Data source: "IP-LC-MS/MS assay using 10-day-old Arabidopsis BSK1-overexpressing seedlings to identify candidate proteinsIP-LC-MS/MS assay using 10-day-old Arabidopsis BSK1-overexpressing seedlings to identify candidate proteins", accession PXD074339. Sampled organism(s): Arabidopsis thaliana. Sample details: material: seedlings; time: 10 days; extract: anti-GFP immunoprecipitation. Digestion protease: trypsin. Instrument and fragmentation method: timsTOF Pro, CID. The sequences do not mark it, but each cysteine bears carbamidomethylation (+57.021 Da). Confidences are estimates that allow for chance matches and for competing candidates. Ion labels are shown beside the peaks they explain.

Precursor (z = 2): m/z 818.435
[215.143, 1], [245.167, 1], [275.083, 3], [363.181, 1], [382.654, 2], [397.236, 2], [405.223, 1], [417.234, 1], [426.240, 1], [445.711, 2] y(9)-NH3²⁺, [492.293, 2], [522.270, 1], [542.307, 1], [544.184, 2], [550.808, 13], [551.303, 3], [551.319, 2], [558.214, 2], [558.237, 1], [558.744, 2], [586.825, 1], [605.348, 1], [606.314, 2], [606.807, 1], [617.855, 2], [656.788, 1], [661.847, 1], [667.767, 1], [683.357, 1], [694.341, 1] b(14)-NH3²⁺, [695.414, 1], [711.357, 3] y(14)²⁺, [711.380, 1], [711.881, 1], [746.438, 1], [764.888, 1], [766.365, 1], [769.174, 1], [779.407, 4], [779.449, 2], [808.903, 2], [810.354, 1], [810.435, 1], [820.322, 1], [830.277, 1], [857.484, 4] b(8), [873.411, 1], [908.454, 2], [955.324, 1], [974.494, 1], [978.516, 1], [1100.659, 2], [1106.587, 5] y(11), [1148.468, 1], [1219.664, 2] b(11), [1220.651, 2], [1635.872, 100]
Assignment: TITVDKAQPHQGGAGR
Probability correct: 90%
PTMs: none | Elemental formula: C68H114N24O23 | Intensity explained: 8% | Backbone bonds with an ion: 4 of 15 | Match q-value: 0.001 | Neutral mass: 1634.855 Da | Residues whose order the peaks leave open: T1-I2, T3-D5, K6-Q8, P9-Q11, G12-R16